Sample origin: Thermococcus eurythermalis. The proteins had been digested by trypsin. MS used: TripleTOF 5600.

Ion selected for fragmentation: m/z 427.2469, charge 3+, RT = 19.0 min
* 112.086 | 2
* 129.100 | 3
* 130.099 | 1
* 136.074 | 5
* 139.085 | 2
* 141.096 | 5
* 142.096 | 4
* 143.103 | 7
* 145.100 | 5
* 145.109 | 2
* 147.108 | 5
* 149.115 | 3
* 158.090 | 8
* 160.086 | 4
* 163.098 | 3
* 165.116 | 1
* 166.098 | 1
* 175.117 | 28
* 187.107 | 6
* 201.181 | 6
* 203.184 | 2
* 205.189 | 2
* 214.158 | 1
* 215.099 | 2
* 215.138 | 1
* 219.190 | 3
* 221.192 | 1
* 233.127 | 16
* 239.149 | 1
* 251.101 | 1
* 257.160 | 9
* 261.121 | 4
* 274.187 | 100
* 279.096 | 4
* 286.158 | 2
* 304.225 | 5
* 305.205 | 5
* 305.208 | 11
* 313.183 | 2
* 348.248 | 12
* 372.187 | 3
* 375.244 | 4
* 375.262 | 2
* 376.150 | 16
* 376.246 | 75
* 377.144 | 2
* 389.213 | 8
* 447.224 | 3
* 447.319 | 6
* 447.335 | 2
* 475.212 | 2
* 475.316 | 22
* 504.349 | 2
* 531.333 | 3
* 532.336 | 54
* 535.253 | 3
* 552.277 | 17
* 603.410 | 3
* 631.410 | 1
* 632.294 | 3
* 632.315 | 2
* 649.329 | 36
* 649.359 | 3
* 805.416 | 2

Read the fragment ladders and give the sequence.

For precursor m/z 427.2469 and charge 3+: neutral mass 1278.719 Da.

Reading the y ions from the C-terminus, with water plus a proton (19.018) as the start:
y1 175.117: +156.099 = R
y2 274.187: +99.070 = V
y3 389.213: +115.026 = D
y4 552.277: +163.064 = Y
y5 649.329: +97.052 = P
y ion 805.416: +156.087 = perhaps R, or G + V (order unknown)
Between the last y ion and the whole peptide (MH+): 474.31 = perhaps A + V, or G + L/I, after taking off the terminal +304.21 (order unknown)

The b series is read from the N-terminus and starts from a proton (1.007):
b1 376.246: +375.239 = A with the terminal +304.21
b2 475.316: +99.070 = V
b3 532.336: +57.020 = G
b4 631.410: +99.074 = V

The assignment is [iTRAQ8plex]-AVGVPYDVR, and calculation gives its mass as 1278.724 Da.

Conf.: very high, 99%
Annotation:
- R-NH3 immonium, 112.086
- Y immonium, 136.074
- y1-NH3, 158.090
- y1, 175.117
- int(PY-CO), 233.127
- int(YD-CO), 251.101
- y2-NH3, 257.160
- int(PY), 261.121
- y2, 274.187
- int(YD), 279.096
- a1, 348.248
- y3-NH3, 372.187
- int(PYD), 376.150
- b1, 376.246
- y3, 389.213
- a2, 447.319
- b2, 475.316
- a3, 504.349
- b3, 532.336
- y4-NH3, 535.253
- y4, 552.277
- a4, 603.410
- b4, 631.410
- y5-NH3, 632.294
- y5, 649.329
- y7, 805.416